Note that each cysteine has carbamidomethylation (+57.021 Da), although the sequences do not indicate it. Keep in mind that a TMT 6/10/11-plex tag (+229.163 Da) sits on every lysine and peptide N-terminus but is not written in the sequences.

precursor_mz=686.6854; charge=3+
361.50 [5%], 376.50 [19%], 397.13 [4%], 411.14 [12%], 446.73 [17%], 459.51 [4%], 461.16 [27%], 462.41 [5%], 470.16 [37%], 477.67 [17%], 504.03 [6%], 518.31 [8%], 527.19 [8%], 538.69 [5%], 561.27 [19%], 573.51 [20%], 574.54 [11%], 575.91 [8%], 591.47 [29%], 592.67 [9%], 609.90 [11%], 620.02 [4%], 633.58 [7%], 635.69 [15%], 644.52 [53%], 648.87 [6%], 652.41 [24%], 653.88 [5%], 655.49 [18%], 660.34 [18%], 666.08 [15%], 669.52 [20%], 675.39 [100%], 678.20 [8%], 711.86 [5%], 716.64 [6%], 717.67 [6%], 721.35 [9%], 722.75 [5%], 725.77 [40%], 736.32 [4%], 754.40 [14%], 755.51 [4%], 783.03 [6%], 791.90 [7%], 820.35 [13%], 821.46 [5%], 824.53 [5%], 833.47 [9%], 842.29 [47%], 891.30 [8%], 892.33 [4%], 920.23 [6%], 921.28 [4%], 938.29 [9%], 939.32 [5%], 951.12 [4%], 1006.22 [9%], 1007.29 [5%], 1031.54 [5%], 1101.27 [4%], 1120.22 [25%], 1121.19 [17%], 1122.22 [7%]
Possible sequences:
1. LCAM(+15.99)VADNPSYNTK [99%]
Mods: oxidation on M4
Error: +0.8 ppm
Explained intensity: 34%
Bonds covered: 7 of 13
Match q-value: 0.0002
Taxon: Homo sapiens
Measured neutral mass: 2057.034 Da
Order not fixed by the main ion series: L1-M4, A6-D7, P9-S10, N12-T13
What each peak is: y1 376.50, y3 591.47, y4 754.40, y6++ 470.16, y9++ 620.02, y10++ 669.52, b4 721.35, b5 820.35, b7++ 504.03, b8++ 561.27, b13++ 842.29, y3-H2O 573.51, y5-NH3 824.53, b11-H2O++ 725.77, y3 13C 592.67, y4 13C 755.51, b5 13C 821.46

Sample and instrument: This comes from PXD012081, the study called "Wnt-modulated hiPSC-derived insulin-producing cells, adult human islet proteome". The analysed material came from Homo sapiens. Sample details: run type: fraction series; material: hiPSC-derived pancreatic endocrine cells and adult pancreatic islets (mixed in TMT pool); extract: basic pH reversed-phase peptide fraction. Proteolytic enzyme: trypsin. The instrument was Orbitrap Fusion, and the fragmentation method was CID. Low-resolution MS/MS; allow 0.5 m/z on fragment masses.